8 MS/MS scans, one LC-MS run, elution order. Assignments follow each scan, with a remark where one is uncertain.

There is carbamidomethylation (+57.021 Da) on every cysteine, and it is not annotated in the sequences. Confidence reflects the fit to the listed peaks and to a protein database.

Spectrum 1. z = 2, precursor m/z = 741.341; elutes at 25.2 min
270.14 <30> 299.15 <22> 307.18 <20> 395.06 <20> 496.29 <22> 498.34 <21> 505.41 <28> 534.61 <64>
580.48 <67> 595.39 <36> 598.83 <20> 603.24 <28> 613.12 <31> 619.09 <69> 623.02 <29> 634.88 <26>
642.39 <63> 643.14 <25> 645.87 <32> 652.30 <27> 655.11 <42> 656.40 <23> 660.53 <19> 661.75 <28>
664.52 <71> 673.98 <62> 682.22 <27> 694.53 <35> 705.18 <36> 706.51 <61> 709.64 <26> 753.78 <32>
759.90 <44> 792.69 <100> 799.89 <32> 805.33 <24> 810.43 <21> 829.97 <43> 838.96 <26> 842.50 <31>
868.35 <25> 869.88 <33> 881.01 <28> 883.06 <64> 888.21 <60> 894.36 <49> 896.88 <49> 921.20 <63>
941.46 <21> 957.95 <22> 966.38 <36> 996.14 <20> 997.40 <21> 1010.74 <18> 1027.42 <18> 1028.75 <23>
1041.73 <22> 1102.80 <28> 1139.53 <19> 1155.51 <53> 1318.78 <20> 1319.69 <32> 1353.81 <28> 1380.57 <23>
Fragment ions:
307.18: y2 +CK
642.39: y5 +TYA
1041.73: y9
1155.51: y10 +N
1318.78: y11 +Y
498.34: b4
613.12: b5 +D
941.46: b8 +KVT
595.39: b5-18
299.15: a2
First choice: YYNGDKVTYACK (confidence 0.85)
Theoretical neutral mass: 1480.6657 Da | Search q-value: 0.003 | Organism: Homo sapiens

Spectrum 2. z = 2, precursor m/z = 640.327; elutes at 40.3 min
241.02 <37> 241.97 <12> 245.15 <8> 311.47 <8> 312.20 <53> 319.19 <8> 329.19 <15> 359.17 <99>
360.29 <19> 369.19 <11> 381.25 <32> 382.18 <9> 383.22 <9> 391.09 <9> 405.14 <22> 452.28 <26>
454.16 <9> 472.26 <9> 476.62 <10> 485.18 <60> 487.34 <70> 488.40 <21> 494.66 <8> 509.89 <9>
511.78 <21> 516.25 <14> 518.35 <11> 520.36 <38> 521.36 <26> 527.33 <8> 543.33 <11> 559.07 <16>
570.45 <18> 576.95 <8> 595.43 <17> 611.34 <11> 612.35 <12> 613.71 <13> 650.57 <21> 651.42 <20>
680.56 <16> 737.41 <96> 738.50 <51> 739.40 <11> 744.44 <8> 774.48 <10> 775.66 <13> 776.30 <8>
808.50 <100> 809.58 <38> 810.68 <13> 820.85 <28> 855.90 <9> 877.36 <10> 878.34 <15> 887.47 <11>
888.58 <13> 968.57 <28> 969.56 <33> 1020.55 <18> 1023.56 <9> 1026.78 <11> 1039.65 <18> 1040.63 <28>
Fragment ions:
359.17: y3 +PSR
487.34: y4 +K
650.57: y5 +Y
737.41: y6 +S
808.50: y7 +A
968.57: y8 +C
485.18: y8^2+
1039.65: y9 +A
520.36: y9^2+
241.02: b2 +(fo)-IV
312.20: b3 +A
472.26: b4 +C
543.33: b5 +A
245.15: y2-17
454.16: b4-18
612.35: b6-18
776.30: b7-17
360.29: y3 isotope
488.40: y4 isotope
738.50: y6 isotope
809.58: y7 isotope
First choice: (fo)-IVACASYKPSR (confidence 0.85)
Theoretical neutral mass: 1278.6391 Da | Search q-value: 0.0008 | Organism: Homo sapiens

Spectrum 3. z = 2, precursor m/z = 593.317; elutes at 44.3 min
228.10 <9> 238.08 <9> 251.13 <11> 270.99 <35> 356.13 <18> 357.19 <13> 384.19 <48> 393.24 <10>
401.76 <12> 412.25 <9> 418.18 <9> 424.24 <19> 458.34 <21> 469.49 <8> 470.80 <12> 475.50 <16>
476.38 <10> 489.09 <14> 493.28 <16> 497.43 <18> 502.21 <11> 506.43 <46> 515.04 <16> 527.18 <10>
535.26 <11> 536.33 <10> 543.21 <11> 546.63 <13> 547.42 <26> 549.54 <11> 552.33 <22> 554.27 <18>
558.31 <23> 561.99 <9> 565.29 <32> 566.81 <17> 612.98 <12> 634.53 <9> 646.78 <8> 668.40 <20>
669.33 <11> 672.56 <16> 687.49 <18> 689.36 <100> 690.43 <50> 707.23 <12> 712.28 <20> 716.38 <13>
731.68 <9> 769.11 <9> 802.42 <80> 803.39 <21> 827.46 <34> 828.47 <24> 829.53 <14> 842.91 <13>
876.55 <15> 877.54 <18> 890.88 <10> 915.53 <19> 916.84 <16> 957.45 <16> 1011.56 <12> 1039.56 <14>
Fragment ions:
424.24: y3 +NYK
552.33: y4 +Q
689.36: y5 +H
802.42: y6 +I
401.76: y6^2+
915.53: y7 +I
458.34: y7^2+
515.04: y8^2+ +I
270.99: b2 +(fo)-EI
384.19: b3 +I
497.43: b4 +I
876.55: b7 +HQN
1039.56: b8 +Y
535.26: y4-17
1011.56: y8-17 or a8
690.43: y5 isotope
803.39: y6 isotope
First choice: (fo)-EIIIHQNYK (confidence 0.90)
Theoretical neutral mass: 1184.6190 Da | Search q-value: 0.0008 | Organism: Homo sapiens

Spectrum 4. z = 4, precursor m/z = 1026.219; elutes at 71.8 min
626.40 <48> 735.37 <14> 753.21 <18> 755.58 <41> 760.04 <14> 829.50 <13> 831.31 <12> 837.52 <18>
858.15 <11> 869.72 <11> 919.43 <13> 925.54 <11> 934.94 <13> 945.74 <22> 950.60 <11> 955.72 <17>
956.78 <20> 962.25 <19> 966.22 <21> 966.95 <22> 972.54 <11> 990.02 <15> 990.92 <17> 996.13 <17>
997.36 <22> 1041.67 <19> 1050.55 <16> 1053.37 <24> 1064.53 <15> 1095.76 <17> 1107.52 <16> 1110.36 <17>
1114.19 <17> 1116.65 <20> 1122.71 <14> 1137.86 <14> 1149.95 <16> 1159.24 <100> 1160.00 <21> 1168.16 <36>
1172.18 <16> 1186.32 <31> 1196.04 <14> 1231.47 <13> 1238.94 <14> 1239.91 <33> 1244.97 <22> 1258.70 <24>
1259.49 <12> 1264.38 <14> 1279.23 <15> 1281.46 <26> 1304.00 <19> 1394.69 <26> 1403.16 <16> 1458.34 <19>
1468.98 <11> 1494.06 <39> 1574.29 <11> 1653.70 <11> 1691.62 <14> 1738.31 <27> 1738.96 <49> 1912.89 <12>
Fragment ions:
626.40: y5
755.58: y6 +E
955.72: y8 +SL
1186.32: y10 +AC
962.25: y16^2+
1095.76: y19^2+ +GLP
1239.91: y21^2+ +CQ
869.72: y22^3+ +Q
1738.96: y30^2+
1053.37: b10
1394.69: b13 +LLD
956.78: b17^2+
1041.67: b19^2+ +GL
1168.16: b21^2+ +PR
1281.46: b23^2+ +PE
1458.34: b26^2+ +PQE
1494.06: b27^2+ +A
1738.31: b31^2+
First choice: AHGEDDGEEILLDTQCQGLPRPEPQEACSLEPCPPR isolated at M+1 (confidence 0.60); else AHGEDDGEEILLDTQCQ(deam)GLPRPEPQEACSLEPCPPR (confidence 0.15); else AHGEDDGEEILLDTQCQGLPRPEPQ(deam)EACSLEPCPPR (confidence 0.10)
Organism: Homo sapiens

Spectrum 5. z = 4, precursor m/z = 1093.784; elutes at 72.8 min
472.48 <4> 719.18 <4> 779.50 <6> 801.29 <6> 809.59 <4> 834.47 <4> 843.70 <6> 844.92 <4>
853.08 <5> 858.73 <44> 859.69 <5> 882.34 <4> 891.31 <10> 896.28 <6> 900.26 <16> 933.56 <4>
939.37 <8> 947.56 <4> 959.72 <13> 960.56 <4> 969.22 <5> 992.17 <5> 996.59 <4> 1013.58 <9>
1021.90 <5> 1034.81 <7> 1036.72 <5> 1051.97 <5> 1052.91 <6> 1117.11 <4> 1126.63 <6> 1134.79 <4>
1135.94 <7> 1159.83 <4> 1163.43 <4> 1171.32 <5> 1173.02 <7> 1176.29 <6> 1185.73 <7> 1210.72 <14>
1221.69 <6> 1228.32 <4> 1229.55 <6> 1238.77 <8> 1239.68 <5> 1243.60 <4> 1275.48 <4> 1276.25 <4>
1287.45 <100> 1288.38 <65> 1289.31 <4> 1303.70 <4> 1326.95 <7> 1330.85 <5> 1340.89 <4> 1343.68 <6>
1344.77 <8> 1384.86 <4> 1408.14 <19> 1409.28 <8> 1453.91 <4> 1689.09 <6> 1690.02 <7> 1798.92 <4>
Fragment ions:
959.72: y16^2+
1159.83: y20^2+
1238.77: y22^2+ +GT
1287.45: y23^2+ +P
858.73: y23^3+
1343.68: y24^2+ +L
1408.14: y25^2+ +Q
779.50: b15^2+
1798.92: b17 +QL
900.26: b17^2+
First choice: TPFVTHPGYDTGNGIQLPGTSGQQPSVGQQMIFEEHGFRR isolated at M+1 (confidence 0.80)

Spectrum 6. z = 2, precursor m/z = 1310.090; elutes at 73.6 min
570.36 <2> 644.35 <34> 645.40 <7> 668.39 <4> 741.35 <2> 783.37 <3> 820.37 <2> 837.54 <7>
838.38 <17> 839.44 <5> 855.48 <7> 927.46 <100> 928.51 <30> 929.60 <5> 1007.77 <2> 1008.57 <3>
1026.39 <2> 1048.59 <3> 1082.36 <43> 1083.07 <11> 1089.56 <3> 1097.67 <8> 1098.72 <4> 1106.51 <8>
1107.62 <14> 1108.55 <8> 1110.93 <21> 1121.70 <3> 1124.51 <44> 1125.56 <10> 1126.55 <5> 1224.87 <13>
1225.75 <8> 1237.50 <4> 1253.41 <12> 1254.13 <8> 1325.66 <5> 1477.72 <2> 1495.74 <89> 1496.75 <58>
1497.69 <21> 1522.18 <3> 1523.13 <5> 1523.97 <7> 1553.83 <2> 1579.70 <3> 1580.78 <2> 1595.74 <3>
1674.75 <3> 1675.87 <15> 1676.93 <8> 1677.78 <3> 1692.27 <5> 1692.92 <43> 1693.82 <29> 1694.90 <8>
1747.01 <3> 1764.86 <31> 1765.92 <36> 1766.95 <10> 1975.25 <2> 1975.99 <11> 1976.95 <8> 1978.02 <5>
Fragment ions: no assignments
First choice: unidentified

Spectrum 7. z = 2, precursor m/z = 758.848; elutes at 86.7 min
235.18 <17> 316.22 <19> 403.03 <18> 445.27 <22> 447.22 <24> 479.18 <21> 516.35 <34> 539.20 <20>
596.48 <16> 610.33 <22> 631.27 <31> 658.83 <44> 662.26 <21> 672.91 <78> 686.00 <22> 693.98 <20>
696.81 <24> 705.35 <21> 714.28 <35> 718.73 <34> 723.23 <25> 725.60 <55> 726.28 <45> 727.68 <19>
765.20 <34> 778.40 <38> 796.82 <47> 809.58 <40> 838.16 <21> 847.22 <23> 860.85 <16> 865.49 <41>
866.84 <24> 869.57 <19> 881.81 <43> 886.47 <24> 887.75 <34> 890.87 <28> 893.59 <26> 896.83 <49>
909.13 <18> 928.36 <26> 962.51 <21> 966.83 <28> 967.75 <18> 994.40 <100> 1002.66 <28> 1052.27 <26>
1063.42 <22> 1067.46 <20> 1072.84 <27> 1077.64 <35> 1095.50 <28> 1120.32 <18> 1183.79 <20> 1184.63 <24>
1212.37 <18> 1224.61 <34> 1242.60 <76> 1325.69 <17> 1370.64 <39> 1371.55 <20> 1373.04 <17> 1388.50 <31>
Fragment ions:
886.47: y7
316.22: b2 +(fo)-MR
445.27: b3 +E
631.27: b4 +W
778.40: b5 +F
865.49: b6 +S
994.40: b7 +E
1095.50: b8 +T
1242.60: b9 +F
1370.64: b10 +Q
686.00: b10^2+
1224.61: b9-18
1067.46: a8
1371.55: b10 isotope
First choice: (fo)-MREWFSETFQK (confidence 0.60)

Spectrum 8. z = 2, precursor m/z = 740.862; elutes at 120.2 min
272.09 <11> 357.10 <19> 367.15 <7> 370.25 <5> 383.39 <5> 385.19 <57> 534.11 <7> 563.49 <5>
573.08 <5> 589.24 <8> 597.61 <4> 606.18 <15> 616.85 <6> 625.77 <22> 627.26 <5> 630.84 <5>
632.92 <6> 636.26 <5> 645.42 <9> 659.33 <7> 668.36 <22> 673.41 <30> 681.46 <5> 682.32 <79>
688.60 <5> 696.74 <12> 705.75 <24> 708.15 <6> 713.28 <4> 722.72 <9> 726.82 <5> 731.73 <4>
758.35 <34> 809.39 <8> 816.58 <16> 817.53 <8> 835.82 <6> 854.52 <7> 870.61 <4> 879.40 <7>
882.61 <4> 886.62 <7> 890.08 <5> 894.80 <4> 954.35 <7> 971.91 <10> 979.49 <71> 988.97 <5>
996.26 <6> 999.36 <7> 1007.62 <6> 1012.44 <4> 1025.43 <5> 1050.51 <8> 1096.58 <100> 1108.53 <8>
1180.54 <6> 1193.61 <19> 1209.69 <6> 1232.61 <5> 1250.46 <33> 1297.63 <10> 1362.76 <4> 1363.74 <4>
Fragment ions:
1096.58: y9
1209.69: y10 +L
272.09: b2 +(fo)-DQ
385.19: b3 +L
645.42: b5 +PY
758.35: b6 +I
1193.61: b9 +CQF
1250.46: b10 +G
1363.74: b11 +I
367.15: b3-18
627.26: b5-18
1232.61: b10-18
357.10: a3
First choice: (fo)-DQLPYICQFGIV (confidence 0.90)
Theoretical neutral mass: 1479.7068 Da | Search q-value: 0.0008 | Organism: Homo sapiens

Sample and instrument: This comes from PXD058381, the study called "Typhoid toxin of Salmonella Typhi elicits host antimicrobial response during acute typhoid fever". The biological source of the sample is Homo sapiens. Plasma proteomics of human participants challenged with wild-type toxigenic or toxin-negative Salmonella Typhi, compared with uninfected baseline samples. The study asks which host proteins are released in response to typhoid toxin during bacteraemia. Experimental condition: material: blood plasma, immunodepleted of 14 abundant proteins. Enzymatic digestion was performed using trypsin. Which instrument and fragmentation? LTQ Orbitrap Elite and CID. Fragments were measured at unit resolution, so match them within 0.5 m/z.